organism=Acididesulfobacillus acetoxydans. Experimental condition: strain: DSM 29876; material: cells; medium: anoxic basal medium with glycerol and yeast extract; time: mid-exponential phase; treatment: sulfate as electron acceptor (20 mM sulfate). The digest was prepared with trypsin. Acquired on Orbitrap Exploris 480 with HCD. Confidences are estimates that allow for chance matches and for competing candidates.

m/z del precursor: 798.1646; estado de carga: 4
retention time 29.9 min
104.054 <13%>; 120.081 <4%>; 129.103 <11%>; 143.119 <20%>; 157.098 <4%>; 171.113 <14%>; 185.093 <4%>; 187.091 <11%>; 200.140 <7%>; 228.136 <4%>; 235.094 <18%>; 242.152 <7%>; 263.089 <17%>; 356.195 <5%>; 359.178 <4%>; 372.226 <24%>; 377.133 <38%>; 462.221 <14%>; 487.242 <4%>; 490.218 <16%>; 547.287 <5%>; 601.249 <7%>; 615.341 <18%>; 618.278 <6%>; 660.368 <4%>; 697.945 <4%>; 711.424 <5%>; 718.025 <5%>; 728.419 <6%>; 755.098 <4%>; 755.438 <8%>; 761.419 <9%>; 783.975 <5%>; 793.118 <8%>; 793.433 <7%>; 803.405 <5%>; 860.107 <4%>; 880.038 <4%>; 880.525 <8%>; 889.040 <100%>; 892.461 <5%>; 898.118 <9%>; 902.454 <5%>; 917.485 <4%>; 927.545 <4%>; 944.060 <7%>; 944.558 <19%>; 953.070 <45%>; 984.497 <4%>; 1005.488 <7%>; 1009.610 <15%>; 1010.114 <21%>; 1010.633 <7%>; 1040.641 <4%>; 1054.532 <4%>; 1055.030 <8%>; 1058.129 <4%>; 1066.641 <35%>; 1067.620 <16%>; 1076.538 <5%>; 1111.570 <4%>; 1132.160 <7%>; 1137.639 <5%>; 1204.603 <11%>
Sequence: AVATGVNGIDAIVAGHTHALFGQHTYTDPAGK
Posterior probability: 0.60
Competing matches: nothing close
Measured neutral mass: 3188.629 Da
Assignments: 120.081 is immonium F, 129.103 is y1-H2O, 143.119 is a2, 171.113 is b2, 242.152 is b3, 372.226 is y4, 487.242 is y5, 1054.532 is y20++, 1055.030 is y20++ isotope